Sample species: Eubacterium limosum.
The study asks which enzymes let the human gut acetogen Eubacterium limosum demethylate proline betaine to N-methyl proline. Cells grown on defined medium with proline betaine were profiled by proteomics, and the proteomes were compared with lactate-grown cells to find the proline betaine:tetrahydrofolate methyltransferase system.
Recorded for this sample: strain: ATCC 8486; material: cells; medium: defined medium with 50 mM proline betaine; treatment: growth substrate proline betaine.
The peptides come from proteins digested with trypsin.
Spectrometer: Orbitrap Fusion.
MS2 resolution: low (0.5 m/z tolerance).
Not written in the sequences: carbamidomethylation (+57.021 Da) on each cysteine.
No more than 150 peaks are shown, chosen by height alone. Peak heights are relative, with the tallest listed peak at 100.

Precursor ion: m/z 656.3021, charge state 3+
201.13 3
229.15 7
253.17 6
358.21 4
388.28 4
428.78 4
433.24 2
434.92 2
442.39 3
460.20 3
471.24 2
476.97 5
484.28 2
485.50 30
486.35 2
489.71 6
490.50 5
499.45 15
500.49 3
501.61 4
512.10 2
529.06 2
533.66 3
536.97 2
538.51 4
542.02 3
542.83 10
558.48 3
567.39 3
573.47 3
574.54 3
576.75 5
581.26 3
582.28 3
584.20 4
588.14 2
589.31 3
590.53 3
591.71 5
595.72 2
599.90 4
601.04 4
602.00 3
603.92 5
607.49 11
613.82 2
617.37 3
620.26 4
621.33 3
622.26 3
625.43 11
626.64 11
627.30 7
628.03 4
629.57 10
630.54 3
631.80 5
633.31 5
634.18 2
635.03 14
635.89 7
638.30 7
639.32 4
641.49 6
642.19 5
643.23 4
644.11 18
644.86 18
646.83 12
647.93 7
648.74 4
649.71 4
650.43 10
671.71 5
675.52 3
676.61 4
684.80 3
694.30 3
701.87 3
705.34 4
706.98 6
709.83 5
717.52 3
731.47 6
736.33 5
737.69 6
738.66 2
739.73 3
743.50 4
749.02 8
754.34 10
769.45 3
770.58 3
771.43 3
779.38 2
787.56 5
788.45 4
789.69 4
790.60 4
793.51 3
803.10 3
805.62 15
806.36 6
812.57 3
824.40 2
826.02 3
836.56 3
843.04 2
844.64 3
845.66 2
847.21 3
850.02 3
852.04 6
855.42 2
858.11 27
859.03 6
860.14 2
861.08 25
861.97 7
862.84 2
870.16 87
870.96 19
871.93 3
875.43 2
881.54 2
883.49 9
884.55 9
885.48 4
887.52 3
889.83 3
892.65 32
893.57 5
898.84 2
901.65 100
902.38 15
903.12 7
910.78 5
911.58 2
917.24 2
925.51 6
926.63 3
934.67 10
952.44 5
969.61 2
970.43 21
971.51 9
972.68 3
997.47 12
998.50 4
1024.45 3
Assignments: 253.17 (y2 +SF) | 625.43 (y5 +KDE) | 754.34 (y6 +E) | 883.49 (y7 +E) | 970.43 (y8 +S) | 749.02 (y12^2+) | 805.62 (y13^2+ +L) | 870.16 (y14^2+ +E) | 934.67 (y15^2+ +E) | 229.15 (b2 +VE) | 358.21 (b3 +E) | 471.24 (b4 +L) | 997.47 (b8) | 499.45 (b8^2+) | 858.11 (b14^2+) | 901.65 (b15^2+ +S) | 861.08 (y14-18^2+) | 892.65 (b15-18^2+) | 650.43 (prec-18^3+) | 971.51 (y8 isotope) | 998.50 (b8 isotope)
Best match: VEELEHFLSEEKDESF
Estimated confidence: 99%
Mods: none | Elemental formula: C87H127N19O33 | Monoisotopic mass: 1965.8844 Da | Matched intensity: 41% | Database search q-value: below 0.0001 | Organism: Eubacterium limosum | Neutral mass: 1965.884 Da | Order not fixed by the main ion series: E5-L8, K12-E14